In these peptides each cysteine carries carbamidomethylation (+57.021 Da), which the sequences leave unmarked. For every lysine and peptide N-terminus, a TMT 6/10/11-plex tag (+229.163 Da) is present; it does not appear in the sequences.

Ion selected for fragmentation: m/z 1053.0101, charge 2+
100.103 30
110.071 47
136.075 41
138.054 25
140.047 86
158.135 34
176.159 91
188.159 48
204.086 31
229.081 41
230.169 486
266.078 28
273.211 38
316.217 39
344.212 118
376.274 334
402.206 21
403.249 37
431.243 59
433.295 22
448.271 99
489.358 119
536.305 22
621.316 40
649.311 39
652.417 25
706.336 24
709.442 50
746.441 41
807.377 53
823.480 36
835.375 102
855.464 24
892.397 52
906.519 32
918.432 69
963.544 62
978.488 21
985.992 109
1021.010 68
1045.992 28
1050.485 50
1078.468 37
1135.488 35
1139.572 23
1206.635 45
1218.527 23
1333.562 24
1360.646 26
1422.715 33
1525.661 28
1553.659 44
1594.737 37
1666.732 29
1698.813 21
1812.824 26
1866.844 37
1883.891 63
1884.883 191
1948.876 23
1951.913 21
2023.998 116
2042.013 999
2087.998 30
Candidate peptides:
1. NSW[+31.9898]GEGWGM[+15.9949]NGYIK (0.90)
Formula: C88[13C]8H139N21[15N]2O28S | Mass error: -1.6 ppm | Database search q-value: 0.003 | Protein's organism: Nematostella vectensis
Interpreted peaks:
- 376.274: y1
- 489.358: y2
- 652.417: y3
- 709.442: y4
- 823.480: y5
- 344.212: b1
- 431.243: b2
- 649.311: b3
- 706.336: b4
- 835.375: b5
- 892.397: b6
- 1078.468: b7
- 1135.488: b8
- 906.519: y6-CH4SO
- 963.544: y7-CH4SO
- 1206.635: y9-CH4SO
- 1218.527: b9-CH4SO
- 316.217: a1
- 403.249: a2
- 621.316: a3
- 807.377: a5
- 1050.485: a7
- 1021.010: precursor-CH4SO 2+
- 136.075: Imm-Y
- 230.169: whole tag

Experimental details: The sample comes from Nematostella vectensis. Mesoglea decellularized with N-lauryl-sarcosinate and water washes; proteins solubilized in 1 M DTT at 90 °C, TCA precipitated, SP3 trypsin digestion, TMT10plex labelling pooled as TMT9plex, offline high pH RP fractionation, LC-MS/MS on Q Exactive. The digesting enzyme was trypsin. Run on Q Exactive.